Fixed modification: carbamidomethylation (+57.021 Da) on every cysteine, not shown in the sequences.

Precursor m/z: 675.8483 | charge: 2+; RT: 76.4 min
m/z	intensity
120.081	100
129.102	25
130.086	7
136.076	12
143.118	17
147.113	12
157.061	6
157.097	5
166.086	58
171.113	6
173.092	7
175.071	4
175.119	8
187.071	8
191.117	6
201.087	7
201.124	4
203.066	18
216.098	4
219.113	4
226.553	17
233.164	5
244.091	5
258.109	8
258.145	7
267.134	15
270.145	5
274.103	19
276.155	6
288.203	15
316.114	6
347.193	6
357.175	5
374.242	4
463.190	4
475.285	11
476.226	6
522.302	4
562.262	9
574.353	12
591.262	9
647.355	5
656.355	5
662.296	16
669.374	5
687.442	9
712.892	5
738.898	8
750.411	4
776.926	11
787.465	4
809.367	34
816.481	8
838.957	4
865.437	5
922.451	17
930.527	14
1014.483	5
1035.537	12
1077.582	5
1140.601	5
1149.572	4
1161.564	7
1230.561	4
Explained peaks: 120.081 -> F immonium | 129.102 -> y1-H2O | 274.103 -> b3 | 203.066 -> b2 | 930.527 -> y8 | 147.113 -> y1 | 574.353 -> y5 | 475.285 -> y4 | 687.442 -> y6 | 816.481 -> y7 | 130.086 -> y1-NH3 | 1077.582 -> y9 | 175.071 -> a2 | 374.242 -> y3
Best hit: SDAFNEIVTNLK (high, 99%)
Modified residues: none
Formula: C59H95N15O21
Backbone bonds with an ion: 9 of 11
Likely co-fragmented peptide: VGEALGEVKFKDFSIDLR, 3+, precursor 675.03. Ions: 157.097 -> b2 | 175.119 -> y1 | 288.203 -> y2 | 357.175 -> b4 | 750.411 -> y6 | 865.437 -> y7 | 1140.601 -> y9

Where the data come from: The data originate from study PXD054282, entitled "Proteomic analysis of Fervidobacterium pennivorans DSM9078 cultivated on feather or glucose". The sample was obtained from Fervidobacterium pennivorans DSM 9078. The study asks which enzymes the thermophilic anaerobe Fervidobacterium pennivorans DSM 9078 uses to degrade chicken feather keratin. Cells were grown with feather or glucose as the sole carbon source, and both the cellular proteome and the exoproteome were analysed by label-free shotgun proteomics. The proteins underwent trypsin digestion. Instrument: Orbitrap Exploris 480.